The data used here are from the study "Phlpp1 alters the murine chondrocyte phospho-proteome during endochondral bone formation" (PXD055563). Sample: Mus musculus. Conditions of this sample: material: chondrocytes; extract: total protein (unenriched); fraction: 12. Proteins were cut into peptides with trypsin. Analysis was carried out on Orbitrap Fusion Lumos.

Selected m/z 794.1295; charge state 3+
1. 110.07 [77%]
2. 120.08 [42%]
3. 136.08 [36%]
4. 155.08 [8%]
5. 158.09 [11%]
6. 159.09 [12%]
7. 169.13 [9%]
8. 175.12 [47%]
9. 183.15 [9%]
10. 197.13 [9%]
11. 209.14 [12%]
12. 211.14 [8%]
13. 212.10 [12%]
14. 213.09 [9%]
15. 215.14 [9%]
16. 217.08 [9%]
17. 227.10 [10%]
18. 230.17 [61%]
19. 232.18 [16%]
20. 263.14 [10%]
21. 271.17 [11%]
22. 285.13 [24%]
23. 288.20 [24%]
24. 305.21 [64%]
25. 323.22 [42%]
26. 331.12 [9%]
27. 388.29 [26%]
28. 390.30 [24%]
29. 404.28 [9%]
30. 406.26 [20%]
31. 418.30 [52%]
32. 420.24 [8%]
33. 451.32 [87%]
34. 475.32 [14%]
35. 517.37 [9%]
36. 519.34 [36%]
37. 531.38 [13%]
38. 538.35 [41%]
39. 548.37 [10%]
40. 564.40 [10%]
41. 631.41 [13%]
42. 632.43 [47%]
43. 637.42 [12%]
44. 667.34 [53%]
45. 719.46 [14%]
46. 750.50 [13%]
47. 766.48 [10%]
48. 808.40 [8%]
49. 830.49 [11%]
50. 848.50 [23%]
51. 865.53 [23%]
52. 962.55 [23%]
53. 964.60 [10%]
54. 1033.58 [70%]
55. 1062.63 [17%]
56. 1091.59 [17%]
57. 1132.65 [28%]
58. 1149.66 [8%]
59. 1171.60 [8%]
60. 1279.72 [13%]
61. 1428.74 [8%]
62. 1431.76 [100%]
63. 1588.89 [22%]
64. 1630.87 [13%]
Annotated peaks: Imm-H (110.07) | Imm-F (120.08) | cleaved tag (305.21) | internal-SEN (331.12) | b1 (406.26) | y1 (451.32) | b2 (519.34) | y2 (538.35) | b3 (632.43) | y3 (637.42) | b4 (719.46) | y4 (750.50) | b5-18 (830.49) | b5 (848.50) | y5 (865.53) | b6 (962.55) | y6 (964.60) | b7 (1033.58) | b8 (1132.65) | b9 (1279.72) | b12 (1630.87)
Best candidate: [TMTpro]-TLISENAVFHVDLVSK[TMTpro] (confidence 99%)
Molecular formula: C96[13C]14H180N22[15N]4O31 | Error: +0.3 ppm | Share of listed intensity explained: 45% | Protein: Leucine--tRNA ligase, cytoplasmic (Lars1, Q8BMJ2) | Position in protein: 1141-1156 | Precursor neutral mass: 2379.367 Da | Stretches of unproven order: none